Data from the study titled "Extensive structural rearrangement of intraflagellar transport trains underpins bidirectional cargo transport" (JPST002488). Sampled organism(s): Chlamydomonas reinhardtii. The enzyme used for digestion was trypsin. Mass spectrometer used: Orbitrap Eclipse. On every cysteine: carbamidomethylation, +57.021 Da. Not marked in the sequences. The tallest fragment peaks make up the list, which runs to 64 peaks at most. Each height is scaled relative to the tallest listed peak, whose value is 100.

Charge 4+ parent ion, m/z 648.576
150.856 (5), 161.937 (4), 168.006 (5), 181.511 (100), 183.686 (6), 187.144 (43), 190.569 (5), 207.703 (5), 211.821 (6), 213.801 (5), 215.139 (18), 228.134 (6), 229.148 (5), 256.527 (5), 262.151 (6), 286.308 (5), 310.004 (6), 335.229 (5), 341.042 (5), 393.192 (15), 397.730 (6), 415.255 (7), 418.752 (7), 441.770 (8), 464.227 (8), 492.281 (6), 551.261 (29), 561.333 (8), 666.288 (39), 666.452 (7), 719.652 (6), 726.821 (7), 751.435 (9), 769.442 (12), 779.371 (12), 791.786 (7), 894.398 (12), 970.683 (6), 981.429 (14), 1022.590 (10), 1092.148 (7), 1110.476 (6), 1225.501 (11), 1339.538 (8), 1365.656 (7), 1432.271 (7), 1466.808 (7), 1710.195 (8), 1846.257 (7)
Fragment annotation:
  262.151 y2
  393.192 y3
  464.227 y4
  551.261 y5
  666.288 y6
  779.371 y7
  894.398 y8
  981.429 y9
  1110.476 y10
  1225.501 y11
  1339.538 y12
  726.821 y13++
  215.139 b2
  415.255 b4
  769.442 b8
  751.435 b8-H2O
  1022.590 b11-H2O
  187.144 a2
  228.134 internal LN
Proposed sequence: TIISPLSGLASVLNDESDLDSAMSR
Probability correct: 0.99
Alternative assignments: nothing close
Modified residues: none
Molecular formula: C108H183N29O42S
Theoretical neutral mass: 2590.2796 Da
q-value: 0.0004
From protein: Uncharacterized protein (CHLRE_02g090050v5, A0A2K3E167)
Precursor neutral mass: 2590.275 Da
Stretches of unproven order: T1-I2, I3-S4, P5-G8, L9-V12, S24-R25